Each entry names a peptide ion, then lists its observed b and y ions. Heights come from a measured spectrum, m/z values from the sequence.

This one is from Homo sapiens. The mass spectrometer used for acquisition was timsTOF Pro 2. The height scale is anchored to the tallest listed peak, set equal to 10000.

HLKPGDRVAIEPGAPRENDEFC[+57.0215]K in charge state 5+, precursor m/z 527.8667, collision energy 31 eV
227.610,1279 y3^2;251.150,3745 b2;307.143,704 y2
324.677,1047 b6^2;379.245,2242 b3;402.727,1149 b7^2
452.262,1826 b8^2;454.212,1010 y3;476.298,408 b4
487.780,10000 b9^2;544.322,5439 b10^2;549.238,844 y8^2
583.254,1761 y4;597.764,4077 y9^2;608.844,5273 b11^2
633.283,3245 y10^2;648.346,806 b6;661.793,6865 y11^2
685.881,1899 b13^2;698.281,389 y5;710.320,5049 y12^2
721.399,630 b14^2;774.841,871 y13^2;804.448,528 b7
812.324,612 y6;903.516,908 b8;916.436,445 y16^2
941.367,482 y7;969.519,297 b18^2;974.553,640 b9
1194.521,983 y9;1216.680,510 b11;1265.558,547 y10
1322.579,853 y11

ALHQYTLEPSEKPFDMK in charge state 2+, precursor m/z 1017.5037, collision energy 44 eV
322.187,10000 b3;450.246,7617 b4;613.309,8018 b5
637.301,5874 y5;714.357,6587 b6;765.396,3333 y6
827.441,4126 b7;956.484,3650 b8;1078.524,4602 y9
1207.566,4048 y10;1320.650,2380 y11;1421.698,3650 y12
1584.761,5317 y13

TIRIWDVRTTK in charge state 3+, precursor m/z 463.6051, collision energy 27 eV
215.139,1051 b2;248.160,1460 y2;302.692,6152 y5^2
335.705,995 b5^2;349.208,1350 y3;371.240,3142 b3
453.246,1206 y7^2;484.324,2223 b4;505.309,952 y4
509.788,1095 y8^2;520.804,2622 b8^2;571.327,1305 b9^2
587.838,1914 y9^2;604.378,2135 y5;621.851,3308 b10^2
644.380,1615 y10^2;670.404,1106 b5;719.405,2400 y6
785.430,10000 b6;884.499,1361 b7;905.484,1405 y7
1018.568,1383 y8;1141.648,974 b9

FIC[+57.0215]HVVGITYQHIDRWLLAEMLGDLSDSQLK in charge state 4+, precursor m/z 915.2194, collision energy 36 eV
388.255,5063 y3;475.287,3816 y4;538.285,4736 y10^2
558.249,10000 b4;590.314,9409 y5;603.805,6973 y11^2
659.834,3684 b11^2;677.346,4670 y6;703.845,9146 y13^2
790.430,5723 y7;813.408,6250 b7;905.457,5659 y8
926.492,4146 b8;962.479,6187 y9;1027.539,3289 b9
1045.533,2896 y18^2;1070.052,8423 b17^2;1075.563,3157 y10
1102.075,6250 y19^2;1126.594,2236 b18^2;1170.604,592 y20^2
1206.604,6187 y11;1226.633,6055 b20^2;1234.634,7104 y21^2
1292.154,4014 b21^2;1318.661,1974 b11;1335.646,4604 y12

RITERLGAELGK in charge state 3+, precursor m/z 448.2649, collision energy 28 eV
270.192,3201 b2;317.218,2800 y3;328.696,4160 b5^2
371.240,2120 b3;413.748,3799 b7^2;422.256,6201 y8^2
446.261,2080 y4;449.267,6318 b8^2;500.283,1479 b4
513.788,10000 b9^2;517.298,2159 y5;570.330,4280 b10^2
574.320,2440 y6;598.841,6318 b11^2;687.404,4880 y7
826.489,4480 b7;972.547,1801 y9;1026.569,2639 b9
1073.595,2561 y10;1186.679,1960 y11

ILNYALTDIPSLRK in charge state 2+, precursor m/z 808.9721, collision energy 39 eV
303.214,4475 y2;341.218,10000 b3;504.282,7061 b4
575.319,3916 b5;600.383,5664 y5;713.467,7412 y6
828.494,4546 y7;929.541,2238 y8;1017.562,3845 b9
1042.625,629 y9;1113.663,4197 y10;1276.726,3635 y11

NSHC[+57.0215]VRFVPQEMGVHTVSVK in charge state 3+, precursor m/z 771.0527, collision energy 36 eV
333.213,4507 y3;335.698,10000 y6^2;377.674,6357 b6^2
479.263,7842 y9^2;499.172,1852 b4;500.743,2900 b8^2
533.329,3333 y5;598.240,5493 b5;613.298,7036 b10^2
656.340,2469 y12^2;670.388,4382 y6;677.820,5615 b11^2
754.341,8271 b6;771.851,4814 b13^2;821.385,6050 b14^2
826.478,4568 y8;906.993,4321 y16^2;940.438,5801 b16^2
957.519,5615 y9;987.008,5308 y17^2;1000.478,4075 b8
1055.538,4692 y18^2;1083.023,3210 b19^2;1086.561,3579 y10
1214.620,3518 y11;1311.673,2839 y12

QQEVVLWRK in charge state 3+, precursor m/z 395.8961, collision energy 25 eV
245.150,8857 y3^2;301.692,5088 y4^2;303.214,7026 y2
386.167,4629 b3;400.761,10000 y6^2;485.235,6401 b4
489.293,5088 y3;529.311,6914 y8^2;602.377,6455 y4
701.446,6914 y5;800.514,3999 y6;929.557,6113 y7

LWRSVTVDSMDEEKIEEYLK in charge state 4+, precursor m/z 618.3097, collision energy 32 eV
260.197,3379 y2;276.655,759 y4^2;372.214,8965 b6^2
423.260,3447 y3;456.272,2483 b3;461.766,7725 y7^2
479.261,6553 b8^2;543.304,4346 b4;552.303,7241 y4
590.808,6484 y9^2;642.372,9102 b5;648.322,9102 y10^2
681.345,10000 y5;713.842,6968 y11^2;743.420,7998 b6
757.358,6758 y12^2;794.429,5239 y6;814.872,6416 y13^2
842.488,6069 b7;864.406,7520 y14^2;895.443,5239 b15^2
914.930,6758 y15^2;922.524,9517 y7;957.515,7104 b8
1051.567,4966 y8;1086.031,4897 y18^2;1180.610,7036 y9
1295.637,2413 y10

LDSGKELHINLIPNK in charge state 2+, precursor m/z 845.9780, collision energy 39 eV
261.156,1996 y2;358.208,10000 y3;373.172,867 b4
471.293,948 y4;501.267,1915 b5;584.377,1271 y5
630.309,1210 b6;698.420,1733 y6;743.393,1936 b7
811.504,1854 y7;880.452,1250 b8;948.562,2076 y8
993.536,2318 b9;1061.647,887 y9;1107.579,826 b10
1190.689,524 y10;1220.663,1149 b11;1333.747,5142 b12
1430.800,847 b13

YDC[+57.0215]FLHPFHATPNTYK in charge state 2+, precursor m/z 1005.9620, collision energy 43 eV
586.197,9736 b4;622.320,6841 y5;723.367,8599 y6
794.404,10000 y7;836.340,6489 b6;1175.584,2808 y10
1217.520,6055 b9

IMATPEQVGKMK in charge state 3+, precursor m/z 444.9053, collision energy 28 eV
417.217,1487 b4;458.750,8311 y8^2;463.270,3040 y4
514.269,10000 b5;528.281,8110 b10^2;562.338,4932 y5
610.312,8042 y11^2;690.397,5205 y6;819.439,2500 y7
916.492,9390 y8;1088.577,2500 y10

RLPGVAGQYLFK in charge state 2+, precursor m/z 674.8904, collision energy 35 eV
294.181,10000 y2;407.265,3938 y3;523.335,7373 b5
570.329,5811 y4;594.372,6313 b6;651.394,3188 b7
755.409,3062 y6;779.452,3813 b8;826.446,4126 y7
942.516,3750 b9;982.536,4624 y9;1055.600,3062 b10
1079.588,2876 y10;1192.672,3250 y11;1202.668,3062 b11